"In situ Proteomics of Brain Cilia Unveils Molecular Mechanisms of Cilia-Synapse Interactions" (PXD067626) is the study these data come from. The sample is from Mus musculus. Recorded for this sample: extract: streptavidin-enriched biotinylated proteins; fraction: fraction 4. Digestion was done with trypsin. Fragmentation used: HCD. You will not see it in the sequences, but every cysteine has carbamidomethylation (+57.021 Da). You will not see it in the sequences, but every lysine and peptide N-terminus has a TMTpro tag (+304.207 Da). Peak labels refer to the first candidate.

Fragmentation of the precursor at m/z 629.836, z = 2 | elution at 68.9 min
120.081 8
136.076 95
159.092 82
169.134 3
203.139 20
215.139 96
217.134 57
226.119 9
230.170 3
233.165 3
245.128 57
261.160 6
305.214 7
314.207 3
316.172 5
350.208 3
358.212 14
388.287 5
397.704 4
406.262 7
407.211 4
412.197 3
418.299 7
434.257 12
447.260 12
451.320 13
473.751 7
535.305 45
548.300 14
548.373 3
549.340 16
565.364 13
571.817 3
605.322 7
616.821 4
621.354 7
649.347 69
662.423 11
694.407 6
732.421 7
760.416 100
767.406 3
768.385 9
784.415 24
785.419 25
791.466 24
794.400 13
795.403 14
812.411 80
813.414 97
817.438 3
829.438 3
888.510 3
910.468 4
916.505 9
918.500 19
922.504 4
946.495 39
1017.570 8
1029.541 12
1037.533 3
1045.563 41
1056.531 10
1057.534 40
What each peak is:
ion	m/z
y2 +LA	203.14
y3 +F	350.21
y4 +P	447.26
b1 +E	434.26
b2 +N	548.30
b3 +T	649.35
b4 +Y	812.41
b6 +PF	1056.53
b4-H2O	794.40
a1	406.26
a3	621.35
a4	784.42
int PFL	358.21
immonium F	120.08
immonium Y	136.08
tag ion	305.21
Peptide: ENTYPFLA (confidence 0.98)
Matched intensity: 30% | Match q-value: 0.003 | Observed mass: 1257.657 Da | Order not fixed by the main ion series: L7-A8